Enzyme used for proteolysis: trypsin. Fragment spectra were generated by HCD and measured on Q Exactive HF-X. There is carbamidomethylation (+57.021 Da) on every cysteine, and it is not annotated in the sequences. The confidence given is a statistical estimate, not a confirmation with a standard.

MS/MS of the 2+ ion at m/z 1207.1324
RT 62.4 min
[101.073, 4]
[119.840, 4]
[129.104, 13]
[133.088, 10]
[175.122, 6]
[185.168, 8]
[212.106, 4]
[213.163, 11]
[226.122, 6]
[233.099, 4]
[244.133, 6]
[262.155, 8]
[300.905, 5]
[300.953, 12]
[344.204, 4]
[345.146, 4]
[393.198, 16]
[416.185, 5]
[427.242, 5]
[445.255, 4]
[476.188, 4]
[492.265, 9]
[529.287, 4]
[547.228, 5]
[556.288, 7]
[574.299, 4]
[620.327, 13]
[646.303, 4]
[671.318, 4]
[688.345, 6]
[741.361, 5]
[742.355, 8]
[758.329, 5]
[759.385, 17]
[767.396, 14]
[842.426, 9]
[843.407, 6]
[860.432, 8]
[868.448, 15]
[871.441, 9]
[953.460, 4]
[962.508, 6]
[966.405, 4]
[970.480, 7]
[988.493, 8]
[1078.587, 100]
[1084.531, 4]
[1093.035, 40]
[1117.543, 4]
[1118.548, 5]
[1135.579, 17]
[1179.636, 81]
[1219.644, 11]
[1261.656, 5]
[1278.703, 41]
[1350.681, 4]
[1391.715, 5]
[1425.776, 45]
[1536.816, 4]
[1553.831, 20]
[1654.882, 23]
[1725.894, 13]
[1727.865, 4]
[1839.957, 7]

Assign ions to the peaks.
175.122 -> y1 | 262.155 -> y2 | 393.198 -> y3 | 492.265 -> y4 | 620.327 -> y5 | 767.396 -> y6 | 868.448 -> y7 | 1078.587 -> y9 | 1179.636 -> y10 | 1278.703 -> y11 | 1425.776 -> y12 | 1553.831 -> y13 | 1654.882 -> y14 | 1839.957 -> y16 | 213.163 -> b2 | 344.204 -> b3 | 445.255 -> b4 | 574.299 -> b5 | 688.345 -> b6 | 759.385 -> b7 | 860.432 -> b8 | 988.493 -> b9 | 1536.816 -> y13-NH3 | 427.242 -> b4-H2O | 556.288 -> b5-H2O | 671.318 -> b6-NH3 | 742.355 -> b7-NH3 | 842.426 -> b8-H2O | 843.407 -> b8-NH3 | 970.480 -> b9-H2O | 1117.543 -> b10-H2O | 185.168 -> a2 | 233.099 -> int MT | 345.146 -> int TEN | 416.185 -> int TENA | 476.188 -> int MTEN | 101.073 -> immonium Q | 1118.548 -> b10-H2O isotope

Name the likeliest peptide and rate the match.
VIMTENATQFVTPLTFQVMSR, very high, 99%

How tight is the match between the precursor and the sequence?
Error +13.3 ppm vs. calculated m/z 1207.1163.